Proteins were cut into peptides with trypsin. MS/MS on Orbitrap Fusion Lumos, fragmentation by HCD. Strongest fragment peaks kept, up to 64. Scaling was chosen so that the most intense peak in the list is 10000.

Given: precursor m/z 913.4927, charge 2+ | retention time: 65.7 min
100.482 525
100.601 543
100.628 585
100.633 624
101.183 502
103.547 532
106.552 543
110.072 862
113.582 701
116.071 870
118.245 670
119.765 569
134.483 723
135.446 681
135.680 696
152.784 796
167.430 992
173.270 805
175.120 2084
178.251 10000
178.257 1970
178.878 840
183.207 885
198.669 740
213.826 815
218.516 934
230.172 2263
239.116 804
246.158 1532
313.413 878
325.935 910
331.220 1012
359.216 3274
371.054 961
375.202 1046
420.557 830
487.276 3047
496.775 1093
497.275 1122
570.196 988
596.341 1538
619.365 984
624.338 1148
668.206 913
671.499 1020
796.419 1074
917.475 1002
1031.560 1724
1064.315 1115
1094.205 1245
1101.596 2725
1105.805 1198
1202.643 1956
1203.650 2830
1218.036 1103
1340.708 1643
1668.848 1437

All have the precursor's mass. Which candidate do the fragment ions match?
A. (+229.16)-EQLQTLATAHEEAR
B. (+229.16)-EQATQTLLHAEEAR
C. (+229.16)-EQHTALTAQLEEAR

The answer is (+229.16)-EQHTALTAQLEEAR, option C.

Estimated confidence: 99%
Assigned peaks: y1 = 175.120, y2 = 246.158, y3 = 375.202, y8 = 917.475, y10 = 1101.596, y11 = 1202.643, b1 = 359.216, b2 = 487.276, b3 = 624.338, b5 = 796.419, b7-H2O^2 = 496.775, a1 = 331.220, a3 = 596.341, imm. H = 110.072, cleaved tag = 230.172, b7-H2O^2+i = 497.275, y11+i = 1203.650